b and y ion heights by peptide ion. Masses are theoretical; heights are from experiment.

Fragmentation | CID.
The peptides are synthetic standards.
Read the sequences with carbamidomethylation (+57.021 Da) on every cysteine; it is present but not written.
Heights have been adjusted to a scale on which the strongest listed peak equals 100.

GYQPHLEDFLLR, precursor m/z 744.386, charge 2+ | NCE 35
221.09 2 b2
288.20 2 y2
348.68 1 b6++
349.15 4 b3
401.29 3 y3
446.20 1 b4
470.71 1 b8++
521.79 18 y8++
544.25 2 b9++
548.36 29 y4
570.31 96 y9++
583.26 4 b5
600.79 2 b10++
634.34 10 y10++
657.33 3 b11++
663.38 8 y5
696.35 15 b6
715.88 10 y11++
792.43 20 y6
825.39 5 b7
905.51 28 y7
940.42 19 b8
1042.57 10 y8
1087.48 1 b9
1139.62 100 y9
1200.57 3 b10
1313.65 5 b11

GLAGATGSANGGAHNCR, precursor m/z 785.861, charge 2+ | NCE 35
242.15 1 b3
299.17 2 b4
335.15 13 y2
370.21 6 b5
443.19 6 y8++
449.19 37 y3
471.26 8 b6
522.23 3 y10++
528.28 4 b7
550.74 9 y11++
586.25 61 y4
601.26 47 y12++
615.31 5 b8
618.79 3 b15++
636.78 18 y13++
657.29 20 y5
665.29 73 y14++
686.35 5 b9
698.80 2 b16++
700.81 95 y15++
714.31 20 y6
757.35 7 y16++
771.33 62 y7
800.39 3 b10
857.41 2 b11
885.37 68 y8
914.43 3 b12
956.41 50 y9
985.47 7 b13
1043.44 37 y10
1100.46 100 y11
1122.53 38 b14
1201.51 66 y12
1236.57 17 b15
1272.55 6 y13
1329.57 11 y14
1396.60 6 b16
1400.61 2 y15

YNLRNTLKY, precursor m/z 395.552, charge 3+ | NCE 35
182.08 4 y1
274.15 5 b4++
278.11 18 b2
310.18 4 y2
331.17 2 b5++
397.73 3 y6++
423.26 8 y3
454.27 100 y7++
511.29 88 y8++
524.31 2 y4
638.35 2 y5
875.47 1 b7

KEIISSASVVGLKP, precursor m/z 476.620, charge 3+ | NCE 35
244.17 3 y2
371.23 2 b3
414.27 6 y4
458.26 6 b9++
484.31 1 b4
507.80 7 b10++
513.34 4 y5
536.31 1 b11++
592.85 12 b12++
656.90 100 b13++
658.38 2 b6
915.51 1 b9
1014.58 1 b10
1184.69 7 b12

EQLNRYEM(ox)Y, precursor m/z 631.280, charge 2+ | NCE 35
182.08 7 y1
258.11 6 b2
321.17 1 b5++
329.12 48 y2
371.19 4 b3
389.17 2 y5++
402.70 3 b6++
458.16 18 y3
467.22 14 b7++
485.24 6 b4
502.73 22 y7++
540.74 100 b8++
566.76 5 y8++
621.22 16 y4
641.34 12 b5
777.32 14 y5
804.40 11 b6
891.37 20 y6
933.44 23 b7
1004.45 19 y7
1080.48 7 b8

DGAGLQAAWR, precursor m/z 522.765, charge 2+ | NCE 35
173.06 6 b2
175.12 10 y1
244.09 14 b3
301.11 9 b4
316.17 2 y5++
361.20 47 y2
372.71 1 y6++
401.22 3 y7++
414.20 54 b5
432.24 33 y3
436.74 19 y8++
465.25 6 y9++
503.27 52 y4
542.26 16 b6
613.29 19 b7
631.33 100 y5
684.33 28 b8
744.42 17 y6
801.44 51 y7
870.41 15 b9
872.47 2 y8

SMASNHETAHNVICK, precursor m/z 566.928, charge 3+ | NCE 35
219.08 6 b2
290.12 2 b3
307.14 3 y2
385.70 4 y6++
420.23 3 y3
421.22 1 y7++
471.74 2 y8++
519.30 4 y4
533.72 6 b10++
536.27 3 y9++
590.74 3 b11++
604.80 3 y10++
633.34 6 y5
640.28 4 b12++
661.82 4 y11++
696.82 7 b13++
705.33 24 y12++
740.85 100 y13++
757.29 2 b7
770.40 2 y6
776.84 4 b14++
806.37 1 y14++
929.38 2 b9

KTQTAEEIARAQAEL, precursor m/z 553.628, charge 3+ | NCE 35
261.14 2 y2
332.18 7 y3
394.69 1 b7++
451.23 4 b8++
460.24 2 y4
486.75 3 b9++
500.77 6 y9++
531.28 4 y5
565.30 9 y10++
600.81 8 y11++
664.35 36 b12++
687.38 2 y6
699.87 45 b13++
715.37 1 y13++
758.42 3 y7
764.39 100 b14++
765.89 2 y14++
788.38 3 b7

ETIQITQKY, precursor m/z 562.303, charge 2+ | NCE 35
182.08 41 y1
231.10 9 b2
270.14 5 y4++
310.18 20 y2
344.18 4 b3
390.72 5 y6++
438.23 14 y3
447.26 14 y7++
471.77 95 b8++
472.24 36 b4
497.78 5 y8++
539.28 100 y4
585.32 11 b5
652.37 25 y5
686.37 9 b6
780.43 14 y6
814.43 12 b7
893.51 5 y7
942.53 52 b8
994.56 2 y8